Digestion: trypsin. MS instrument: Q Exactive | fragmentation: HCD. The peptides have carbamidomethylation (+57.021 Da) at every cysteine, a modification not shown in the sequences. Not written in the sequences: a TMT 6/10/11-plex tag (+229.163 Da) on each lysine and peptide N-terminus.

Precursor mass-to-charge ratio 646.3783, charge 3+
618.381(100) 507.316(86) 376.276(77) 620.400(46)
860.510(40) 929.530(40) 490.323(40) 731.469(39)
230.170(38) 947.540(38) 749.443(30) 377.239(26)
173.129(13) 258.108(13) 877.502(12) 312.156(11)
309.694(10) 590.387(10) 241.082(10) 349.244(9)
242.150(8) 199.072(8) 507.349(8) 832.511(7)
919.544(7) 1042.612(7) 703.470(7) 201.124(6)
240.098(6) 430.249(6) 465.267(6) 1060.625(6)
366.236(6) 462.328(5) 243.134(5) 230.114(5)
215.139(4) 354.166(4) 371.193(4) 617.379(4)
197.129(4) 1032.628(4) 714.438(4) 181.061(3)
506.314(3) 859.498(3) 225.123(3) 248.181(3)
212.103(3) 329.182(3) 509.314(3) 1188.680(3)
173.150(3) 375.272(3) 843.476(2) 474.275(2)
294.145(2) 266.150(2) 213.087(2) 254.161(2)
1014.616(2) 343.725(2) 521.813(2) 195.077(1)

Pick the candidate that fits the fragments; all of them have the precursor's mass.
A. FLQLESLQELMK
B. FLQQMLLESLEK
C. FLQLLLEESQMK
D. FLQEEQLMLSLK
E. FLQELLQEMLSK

Select A (FLQLESLQELMK).

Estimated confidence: secure, 99%
Fragment matches: 376.276 = y1; 507.316 = y2; 254.161 = y2^2+; 620.400 = y3; 749.443 = y4; 877.502 = y5; 377.239 = b1; 490.323 = b2; 618.381 = b3; 731.469 = b4; 860.510 = b5; 947.540 = b6; 1060.625 = b7; 1188.680 = b8; 859.498 = y5-H2O; 430.249 = y5-H2O^2+; 714.438 = b4-NH3; 843.476 = b5-NH3; 929.530 = b6-H2O; 1042.612 = b7-H2O; 349.244 = a1; 462.328 = a2; 590.387 = a3; 703.470 = a4; 832.511 = a5; 919.544 = a6; 1032.628 = a7; 173.129 = int. SL-CO; 201.124 = int. SL; 215.139 = int. LE-CO; 225.123 = int. LE-H2O; 230.114 = int. QE-CO; 240.098 = int. QE-H2O; 242.150 = int. LQ; 243.134 = int. LE; 258.108 = int. QE; 329.182 = int. SLQ; 371.193 = int. QLE; 230.170 = intact tag